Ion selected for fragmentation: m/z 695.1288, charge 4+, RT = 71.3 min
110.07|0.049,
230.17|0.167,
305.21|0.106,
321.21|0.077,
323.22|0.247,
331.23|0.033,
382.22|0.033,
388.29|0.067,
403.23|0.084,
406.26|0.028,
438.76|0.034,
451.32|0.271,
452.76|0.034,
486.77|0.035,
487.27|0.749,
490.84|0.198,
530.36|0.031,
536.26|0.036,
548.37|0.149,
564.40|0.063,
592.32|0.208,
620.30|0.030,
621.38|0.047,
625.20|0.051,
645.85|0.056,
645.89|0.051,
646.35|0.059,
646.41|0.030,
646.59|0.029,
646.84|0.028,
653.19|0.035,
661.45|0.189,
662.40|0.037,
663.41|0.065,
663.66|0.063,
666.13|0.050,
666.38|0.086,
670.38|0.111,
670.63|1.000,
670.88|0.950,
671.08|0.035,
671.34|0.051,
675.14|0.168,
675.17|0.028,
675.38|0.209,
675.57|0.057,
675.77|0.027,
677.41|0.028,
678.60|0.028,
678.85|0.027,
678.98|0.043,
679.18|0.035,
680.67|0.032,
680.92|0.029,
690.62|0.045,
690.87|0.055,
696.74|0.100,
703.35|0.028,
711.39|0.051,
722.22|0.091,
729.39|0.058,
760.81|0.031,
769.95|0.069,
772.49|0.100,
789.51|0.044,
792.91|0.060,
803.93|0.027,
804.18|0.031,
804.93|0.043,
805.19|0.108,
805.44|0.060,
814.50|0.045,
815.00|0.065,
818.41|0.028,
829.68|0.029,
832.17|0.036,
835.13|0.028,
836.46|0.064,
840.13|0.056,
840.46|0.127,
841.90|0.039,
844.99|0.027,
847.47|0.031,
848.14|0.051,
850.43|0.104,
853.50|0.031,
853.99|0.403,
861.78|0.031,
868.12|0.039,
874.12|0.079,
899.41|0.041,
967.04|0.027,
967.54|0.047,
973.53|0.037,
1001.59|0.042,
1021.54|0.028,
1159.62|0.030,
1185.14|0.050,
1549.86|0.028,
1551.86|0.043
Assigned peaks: y1 at 451.32, y2 at 548.37, y3(2+) at 490.84, y9(2+) at 769.95, y11(2+) at 853.99, y15(3+) at 729.39, b1 at 406.26, b3 at 592.32, b5 at 805.44, b5(2+) at 403.23, b6(2+) at 452.76, b7(2+) at 536.26, b9(2+) at 620.30, b14(2+) at 841.90, b15(2+) at 899.41, y2-18 at 530.36, y11-18(2+) at 844.99, b7-98 at 973.53, b7-98(2+) at 487.27, b12-98(2+) at 678.85, b14-98(2+) at 792.91, b15-98(2+) at 850.43, precursor-98(4+) at 670.63, precursor-18(4+) at 690.62, precursor-17(4+) at 690.87, tag ion at 305.21, precursor-98(4+) iso1 at 670.88
Best match: (tmtpro)-TADGRVS(ph)PAGGTLDDK(tmtpro)PK(tmtpro) - confident
Chemical formula: C98[13C]21H201N26[15N]6O40P
Error: -2.9 ppm
Matched intensity: 54%
Backbone bonds with an ion: 10 of 17
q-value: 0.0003
Neutral mass: 2776.486 Da
Residues the ladder does not order: A2-D3, G4-R5, P8-A9, G10-D14

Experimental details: Experimental condition: fraction: 6. Peptides were produced with trypsin as the protease. Fragmentation was done with HCD.